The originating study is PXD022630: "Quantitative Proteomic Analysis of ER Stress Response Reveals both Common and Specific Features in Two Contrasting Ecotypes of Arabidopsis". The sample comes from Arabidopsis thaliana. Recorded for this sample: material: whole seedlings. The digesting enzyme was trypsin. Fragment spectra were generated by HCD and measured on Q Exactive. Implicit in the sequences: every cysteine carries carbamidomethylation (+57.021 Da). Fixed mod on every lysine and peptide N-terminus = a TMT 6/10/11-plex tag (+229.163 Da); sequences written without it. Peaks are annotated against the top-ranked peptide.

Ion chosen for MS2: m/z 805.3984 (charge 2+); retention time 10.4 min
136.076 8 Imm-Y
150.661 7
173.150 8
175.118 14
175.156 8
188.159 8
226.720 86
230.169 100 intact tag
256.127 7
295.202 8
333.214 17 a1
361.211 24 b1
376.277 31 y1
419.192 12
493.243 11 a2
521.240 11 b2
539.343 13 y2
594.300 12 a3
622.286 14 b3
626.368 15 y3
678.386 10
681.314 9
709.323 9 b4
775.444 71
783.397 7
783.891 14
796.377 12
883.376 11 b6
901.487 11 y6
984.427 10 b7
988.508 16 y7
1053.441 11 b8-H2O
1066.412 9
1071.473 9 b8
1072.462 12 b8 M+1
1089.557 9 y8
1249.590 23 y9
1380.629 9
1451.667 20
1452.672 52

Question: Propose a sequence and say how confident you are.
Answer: MCTSSSTSYK
Confidence: 99%

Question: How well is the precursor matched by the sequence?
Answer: The m/z should be 805.4019 in theory, so the error is -4.4 ppm.

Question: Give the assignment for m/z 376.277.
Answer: m/z 376.277 represents y1, namely the last residue (K), charge 1+.

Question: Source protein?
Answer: Peptidyl-prolyl cis-trans isomerase CYP28, chloroplastic (CYP28, O65220), residues 98 to 107; the same sequence is also encoded elsewhere (other genes: 3).